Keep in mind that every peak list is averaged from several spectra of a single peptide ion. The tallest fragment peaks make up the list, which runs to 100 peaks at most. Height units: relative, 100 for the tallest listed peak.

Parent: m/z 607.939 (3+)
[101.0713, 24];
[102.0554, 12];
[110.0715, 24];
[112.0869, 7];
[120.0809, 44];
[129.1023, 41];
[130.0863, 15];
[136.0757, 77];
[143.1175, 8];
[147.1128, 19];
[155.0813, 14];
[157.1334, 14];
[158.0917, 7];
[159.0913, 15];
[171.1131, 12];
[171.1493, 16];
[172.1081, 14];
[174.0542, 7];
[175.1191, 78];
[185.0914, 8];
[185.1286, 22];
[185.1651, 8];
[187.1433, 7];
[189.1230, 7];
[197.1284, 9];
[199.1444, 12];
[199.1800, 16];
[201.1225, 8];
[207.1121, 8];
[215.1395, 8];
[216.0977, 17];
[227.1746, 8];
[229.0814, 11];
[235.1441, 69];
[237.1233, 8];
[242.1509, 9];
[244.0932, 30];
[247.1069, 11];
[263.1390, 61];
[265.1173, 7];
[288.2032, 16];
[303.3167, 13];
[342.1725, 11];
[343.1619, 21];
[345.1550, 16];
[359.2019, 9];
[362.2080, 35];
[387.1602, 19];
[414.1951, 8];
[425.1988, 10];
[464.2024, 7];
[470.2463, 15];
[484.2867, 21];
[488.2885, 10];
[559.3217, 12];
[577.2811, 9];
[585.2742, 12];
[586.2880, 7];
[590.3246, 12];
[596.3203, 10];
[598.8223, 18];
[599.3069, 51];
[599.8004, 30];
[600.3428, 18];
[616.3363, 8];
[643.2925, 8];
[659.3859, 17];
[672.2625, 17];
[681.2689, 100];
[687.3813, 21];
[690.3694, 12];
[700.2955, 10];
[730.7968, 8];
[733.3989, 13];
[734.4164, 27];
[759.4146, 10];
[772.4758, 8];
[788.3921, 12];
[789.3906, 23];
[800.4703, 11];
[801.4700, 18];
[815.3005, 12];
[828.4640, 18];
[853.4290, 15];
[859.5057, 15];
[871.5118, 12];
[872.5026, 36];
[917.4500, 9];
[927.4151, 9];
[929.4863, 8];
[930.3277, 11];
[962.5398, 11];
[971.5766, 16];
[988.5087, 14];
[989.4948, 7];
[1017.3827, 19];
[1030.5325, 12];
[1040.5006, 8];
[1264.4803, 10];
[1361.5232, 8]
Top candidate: YVVVPGW(kyn)SDDDDSAHR, 99%
Modifications: oxidation to kynurenine on W7; Elemental formula: C78H112N22O29; Calculated mass: 1820.7966 Da; Intensity explained: 35%; Bond coverage: 10 of 15; Source protein: Pyruvate formate-lyase 1-activating enzyme (pflA, P0A9N4); Position in protein: 168-183; Species: Escherichia coli
Peaks accounted for: {"immonium H": 110.0715, "immonium R-NH3": 112.0869, "immonium Y": 136.0757, "y1-NH3+": 158.0917, "immonium W": 159.0913, "y1+": 175.1191, "a2+": 235.1441, "b2+": 263.1390, "int PGW(kyn)": 345.1550, "b3+": 362.2080, "y4+": 470.2463, "y5+": 585.2742, "y12-H2O++": 672.2625, "y12++": 681.2689, "y6+": 700.2955, "y13++": 730.7968, "y8+": 930.3277, "b9-H2O+": 989.4948, "y9+": 1017.3827, "y11+": 1264.4803, "y12+": 1361.5232}

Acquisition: The analysed material came from Escherichia coli. For these spectra the fragmentation method was HCD.